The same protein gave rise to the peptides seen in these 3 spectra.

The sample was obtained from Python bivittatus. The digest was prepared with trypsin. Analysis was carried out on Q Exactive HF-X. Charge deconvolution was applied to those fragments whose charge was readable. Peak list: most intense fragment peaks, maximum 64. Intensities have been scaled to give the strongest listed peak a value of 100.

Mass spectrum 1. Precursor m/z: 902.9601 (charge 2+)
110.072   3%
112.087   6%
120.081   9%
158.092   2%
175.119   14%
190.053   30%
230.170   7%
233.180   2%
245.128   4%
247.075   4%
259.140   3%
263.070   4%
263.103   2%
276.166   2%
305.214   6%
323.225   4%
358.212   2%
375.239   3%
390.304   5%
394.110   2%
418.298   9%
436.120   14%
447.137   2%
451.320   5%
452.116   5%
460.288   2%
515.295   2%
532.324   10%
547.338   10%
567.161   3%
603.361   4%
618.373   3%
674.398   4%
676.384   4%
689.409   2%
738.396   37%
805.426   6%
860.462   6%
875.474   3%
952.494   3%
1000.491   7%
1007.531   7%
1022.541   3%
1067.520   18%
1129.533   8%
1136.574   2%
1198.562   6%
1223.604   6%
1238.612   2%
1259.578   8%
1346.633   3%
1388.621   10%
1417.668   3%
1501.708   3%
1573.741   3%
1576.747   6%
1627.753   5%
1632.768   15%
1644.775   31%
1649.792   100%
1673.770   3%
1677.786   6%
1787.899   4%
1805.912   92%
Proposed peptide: [TMTpro]-LEEEFDMFALTR
P(correct): 99%
Identified fragments: 175.119 [y1] | 276.166 [y2] | 460.288 [y4] | 738.396 [y6] | 1000.491 [y8] | 1129.533 [y9] | 418.298 [b1] | 547.338 [b2] | 676.384 [b3] | 805.426 [b4] | 952.494 [b5] | 1067.520 [b6] | 1198.562 [b7] | 158.092 [y1-NH3] | 259.140 [y2-NH3] | 390.304 [a1] | 112.087 [imm(R-NH3)] | 120.081 [imm(F)] | 305.214 [tag ion]

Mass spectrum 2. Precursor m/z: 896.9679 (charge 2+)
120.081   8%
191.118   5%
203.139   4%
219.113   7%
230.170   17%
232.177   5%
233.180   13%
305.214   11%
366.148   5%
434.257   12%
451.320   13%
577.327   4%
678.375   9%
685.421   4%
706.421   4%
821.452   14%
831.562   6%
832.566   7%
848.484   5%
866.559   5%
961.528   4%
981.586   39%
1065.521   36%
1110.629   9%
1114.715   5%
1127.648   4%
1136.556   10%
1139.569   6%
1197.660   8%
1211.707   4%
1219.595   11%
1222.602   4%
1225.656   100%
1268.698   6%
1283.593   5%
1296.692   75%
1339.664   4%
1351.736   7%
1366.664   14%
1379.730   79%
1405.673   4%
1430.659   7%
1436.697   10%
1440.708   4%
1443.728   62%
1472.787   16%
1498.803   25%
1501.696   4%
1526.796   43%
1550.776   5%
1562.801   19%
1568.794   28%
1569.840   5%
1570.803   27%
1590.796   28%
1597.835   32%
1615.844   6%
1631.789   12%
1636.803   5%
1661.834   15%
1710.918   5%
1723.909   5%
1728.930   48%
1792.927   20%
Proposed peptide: [TMTpro]-EK[TMTpro]DEDAM[Oxidation]FAL
P(correct): 99%
Identified fragments: 203.139 [y2] | 434.257 [b1] | 866.559 [b2] | 981.586 [b3] | 1110.629 [b4] | 1225.656 [b5] | 1296.692 [b6] | 1443.728 [b7] | 1590.796 [b8] | 1661.834 [b9] | 1379.730 [b7-CH4SO] | 1526.796 [b8-CH4SO] | 1597.835 [b9-CH4SO] | 1197.660 [a5] | 1268.698 [a6] | 1562.801 [a8] | 1792.927 [parent] | 366.148 [AM[Oxidation]F internal] | 120.081 [imm(F)] | 305.214 [tag ion]

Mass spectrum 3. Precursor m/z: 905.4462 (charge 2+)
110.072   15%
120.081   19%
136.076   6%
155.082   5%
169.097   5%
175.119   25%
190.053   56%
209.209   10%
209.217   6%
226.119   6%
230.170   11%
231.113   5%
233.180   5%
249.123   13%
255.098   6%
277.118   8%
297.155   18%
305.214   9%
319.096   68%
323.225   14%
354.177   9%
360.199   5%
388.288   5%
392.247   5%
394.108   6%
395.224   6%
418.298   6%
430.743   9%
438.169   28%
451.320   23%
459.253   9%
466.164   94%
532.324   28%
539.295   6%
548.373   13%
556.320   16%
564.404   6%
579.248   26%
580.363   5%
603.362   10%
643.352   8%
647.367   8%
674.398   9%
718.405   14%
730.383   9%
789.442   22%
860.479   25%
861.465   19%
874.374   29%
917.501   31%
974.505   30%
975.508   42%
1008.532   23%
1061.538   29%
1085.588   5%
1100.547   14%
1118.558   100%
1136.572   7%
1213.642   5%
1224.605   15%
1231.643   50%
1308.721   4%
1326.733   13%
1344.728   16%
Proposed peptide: [Acetyl]-M[Oxidation]EFLLGSPFSSPVGQR
P(correct): 99%
Identified fragments: 175.119 [y1] | 360.199 [y3] | 556.320 [y5] | 643.352 [y6] | 730.383 [y7] | 974.505 [y9] | 1061.538 [y10] | 1118.558 [y11] | 1231.643 [y12] | 1344.728 [y13] | 190.053 [b1] | 319.096 [b2] | 466.164 [b3] | 579.248 [b4] | 539.295 [y5-NH3] | 1100.547 [y11-H2O] | 1213.642 [y12-H2O] | 255.098 [b2-CH4SO] | 438.169 [a3] | 249.123 [EF-CO internal] | 277.118 [EF internal] | 120.081 [imm(F)]

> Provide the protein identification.
Target of Myb protein 1 (TOM1, A0A9F2QZ17).

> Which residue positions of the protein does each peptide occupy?
MEFLLGSPFSSPVGQR (1-16), LEEEFDMFALTR (368-379), EKDEDAMFAL (487-496).

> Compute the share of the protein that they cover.
38 of the 496 residues, or 8%.